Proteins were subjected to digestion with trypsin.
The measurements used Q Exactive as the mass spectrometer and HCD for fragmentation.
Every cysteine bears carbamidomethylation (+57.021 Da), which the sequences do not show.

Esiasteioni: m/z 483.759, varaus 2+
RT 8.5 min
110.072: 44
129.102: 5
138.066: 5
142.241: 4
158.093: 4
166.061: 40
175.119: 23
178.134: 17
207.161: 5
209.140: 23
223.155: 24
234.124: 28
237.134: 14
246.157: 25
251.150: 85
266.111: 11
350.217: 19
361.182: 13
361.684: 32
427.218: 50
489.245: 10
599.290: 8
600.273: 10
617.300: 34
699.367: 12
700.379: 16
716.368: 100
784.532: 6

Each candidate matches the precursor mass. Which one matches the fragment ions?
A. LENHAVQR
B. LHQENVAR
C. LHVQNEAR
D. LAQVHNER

Candidate C. Matching the b and y ions to the spectrum gives 2 for A, 6 for B, 9 for C and 2 for D.

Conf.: confident
Ions assigned:
110.072 → imm H
158.093 → y1-NH3
175.119 → y1
209.140 → int(HV-CO)
223.155 → a2
237.134 → int(HV)
246.157 → y2
251.150 → b2
350.217 → b3
361.182 → b6²⁺
427.218 → y7²⁺
489.245 → y4
599.290 → y5-H2O
600.273 → y5-NH3
617.300 → y5
716.368 → y6